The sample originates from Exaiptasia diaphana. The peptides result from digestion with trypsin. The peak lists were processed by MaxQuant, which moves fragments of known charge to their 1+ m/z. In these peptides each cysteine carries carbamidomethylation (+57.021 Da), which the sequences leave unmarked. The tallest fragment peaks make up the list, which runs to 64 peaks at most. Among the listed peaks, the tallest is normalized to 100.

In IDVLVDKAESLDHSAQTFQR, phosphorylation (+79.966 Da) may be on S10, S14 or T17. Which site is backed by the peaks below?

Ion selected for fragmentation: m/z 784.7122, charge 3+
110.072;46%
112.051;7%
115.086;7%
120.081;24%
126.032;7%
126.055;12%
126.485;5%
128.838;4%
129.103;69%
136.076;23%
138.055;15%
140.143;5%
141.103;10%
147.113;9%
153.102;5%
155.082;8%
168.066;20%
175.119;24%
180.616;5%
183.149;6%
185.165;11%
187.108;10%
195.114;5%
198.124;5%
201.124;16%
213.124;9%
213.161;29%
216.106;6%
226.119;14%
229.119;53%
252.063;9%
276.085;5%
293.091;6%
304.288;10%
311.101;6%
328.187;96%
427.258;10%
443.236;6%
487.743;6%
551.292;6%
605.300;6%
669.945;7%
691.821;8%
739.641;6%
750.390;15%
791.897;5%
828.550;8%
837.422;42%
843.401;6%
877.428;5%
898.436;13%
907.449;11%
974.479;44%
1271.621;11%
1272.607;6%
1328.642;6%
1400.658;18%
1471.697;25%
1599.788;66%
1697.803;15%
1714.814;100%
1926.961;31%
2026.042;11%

With the modification at S10, the peptide reads IDVLVDKAES(ph)LDHSAQTFQR. Compatible with y8²⁺ at 487.743, y7 at 837.422 and y8 at 974.479: S10. Not compatible: S14. Modification at S10 explains y6 at 750.390, y7 at 837.422 and y8 at 974.479; modification at T17 does not.

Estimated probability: 99%
Peak labels: 110.072 [immonium H], 120.081 [immonium F], 175.119 [y1], 185.165 [VL-CO internal], 201.124 [a2], 213.161 [VL internal], 229.119 [b2], 328.187 [b3], 427.258 [DVLV internal], 487.743 [y8²⁺], 551.292 [y4], 750.390 [y6], 837.422 [y7], 907.449 [y16-H3PO4²⁺], 974.479 [y8], 1271.621 [y11-H3PO4], 1400.658 [y12-H3PO4], 1471.697 [y13-H3PO4], 1599.788 [y14-H3PO4], 1714.814 [y15-H3PO4], 1926.961 [y17-H3PO4], 2026.042 [y18-H3PO4]